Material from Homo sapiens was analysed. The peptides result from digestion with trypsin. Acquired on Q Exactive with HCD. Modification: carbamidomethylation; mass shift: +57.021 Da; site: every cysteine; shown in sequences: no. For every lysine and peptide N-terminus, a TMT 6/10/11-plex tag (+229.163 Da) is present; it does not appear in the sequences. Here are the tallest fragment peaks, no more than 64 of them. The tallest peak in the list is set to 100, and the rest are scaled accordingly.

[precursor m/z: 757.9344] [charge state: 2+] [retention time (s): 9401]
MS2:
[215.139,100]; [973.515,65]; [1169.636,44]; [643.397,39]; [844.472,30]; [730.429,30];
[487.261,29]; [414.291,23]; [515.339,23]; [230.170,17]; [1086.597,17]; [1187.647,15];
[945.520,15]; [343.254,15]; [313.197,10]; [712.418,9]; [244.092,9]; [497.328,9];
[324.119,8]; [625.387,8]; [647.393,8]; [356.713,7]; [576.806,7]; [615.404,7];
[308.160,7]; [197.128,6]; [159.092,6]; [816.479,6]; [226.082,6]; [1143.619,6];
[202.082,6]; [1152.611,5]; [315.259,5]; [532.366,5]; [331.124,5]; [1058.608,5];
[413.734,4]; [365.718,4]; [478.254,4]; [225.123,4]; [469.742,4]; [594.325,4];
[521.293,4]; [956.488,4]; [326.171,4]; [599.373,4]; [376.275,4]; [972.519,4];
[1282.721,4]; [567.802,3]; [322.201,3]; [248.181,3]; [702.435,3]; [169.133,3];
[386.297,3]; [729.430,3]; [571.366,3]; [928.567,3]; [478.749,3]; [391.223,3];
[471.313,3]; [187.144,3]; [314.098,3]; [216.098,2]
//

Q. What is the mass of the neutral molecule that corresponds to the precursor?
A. Computed: 1513.854 Da. Method: (m/z − 1.00728) × 2.

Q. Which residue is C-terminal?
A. Residue: valine (V).

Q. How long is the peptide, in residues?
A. 12 residues.

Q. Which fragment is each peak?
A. 197.128 -> y2-H2O; 202.082 -> internal SN; 215.139 -> y2; 216.098 -> internal QS; 226.082 -> internal NE-H2O; 230.170 -> tag ion; 244.092 -> internal NE; 315.259 -> a1; 331.124 -> internal SNE; 343.254 -> b1; 386.297 -> a2; 414.291 -> b2; 497.328 -> b3-H2O; 515.339 -> b3; 615.404 -> a4; 625.387 -> b4-H2O; 643.397 -> b4; 702.435 -> a5; 712.418 -> b5-H2O; 730.429 -> b5; 816.479 -> a6; 844.472 -> b6; 945.520 -> a7; 956.488 -> b7-NH3; 973.515 -> b7; 1058.608 -> a8; 1086.597 -> b8; 1169.636 -> b9-H2O; 1187.647 -> b9; 1282.721 -> b10-H2O

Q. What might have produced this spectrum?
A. LATQSNEITIPV [very strong]

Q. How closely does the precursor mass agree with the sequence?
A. Taking 757.9350 as the calculated m/z, the error equals -0.8 ppm.

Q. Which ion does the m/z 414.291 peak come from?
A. The ion b2 gives the peak at m/z 414.291; it corresponds to the first 2 residues (LA), charge 1+.